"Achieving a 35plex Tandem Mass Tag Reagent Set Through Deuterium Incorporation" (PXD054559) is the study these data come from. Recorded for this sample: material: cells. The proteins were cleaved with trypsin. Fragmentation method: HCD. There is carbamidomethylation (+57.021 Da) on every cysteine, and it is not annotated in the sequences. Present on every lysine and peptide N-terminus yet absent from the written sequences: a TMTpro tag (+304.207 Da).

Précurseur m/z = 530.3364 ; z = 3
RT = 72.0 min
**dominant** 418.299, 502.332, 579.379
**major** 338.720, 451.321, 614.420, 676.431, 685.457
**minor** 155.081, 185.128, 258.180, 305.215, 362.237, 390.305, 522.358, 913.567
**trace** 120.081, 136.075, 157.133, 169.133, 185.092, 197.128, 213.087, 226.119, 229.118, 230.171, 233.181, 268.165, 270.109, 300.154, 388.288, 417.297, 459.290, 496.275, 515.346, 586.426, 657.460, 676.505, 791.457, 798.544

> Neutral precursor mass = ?
With 1.00728 as the proton mass, (m/z − 1.00728) × 3 = 1587.987 Da.

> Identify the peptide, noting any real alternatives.
LPVALDPGAK
Confidence in the match: very strong

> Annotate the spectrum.
y1 +K 451.321, y2 +A 522.358, y3 +G 579.379, y4 +P 676.431, y4²⁺ 338.720, y5 +D 791.457, b1 +L 418.299, b3 +PV 614.420, b4 +A 685.457, b5 +L 798.544, b6 +D 913.567, a1 390.305, a3 586.426, a4 657.460, PG internal 155.081, AL-CO internal 157.133, PV-CO internal 169.133, DP-CO internal 185.092, AL internal 185.128, PV internal 197.128, DP internal 213.087, PGA internal 226.119, LD internal 229.118, PVA internal 268.165, DPG internal 270.109, ALD internal 300.154, PVALD internal 496.275, intact tag 305.215

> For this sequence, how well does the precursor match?
The deviation from the calculated m/z of 530.3355 is +1.8 ppm.

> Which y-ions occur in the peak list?
y1, y2, y3, y4 and y5.

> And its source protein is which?
Dolichyl-diphosphooligosaccharide--protein glycosyltransferase subunit 1 (RPN1, P04843), residues 117 to 126.

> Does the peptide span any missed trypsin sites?
None.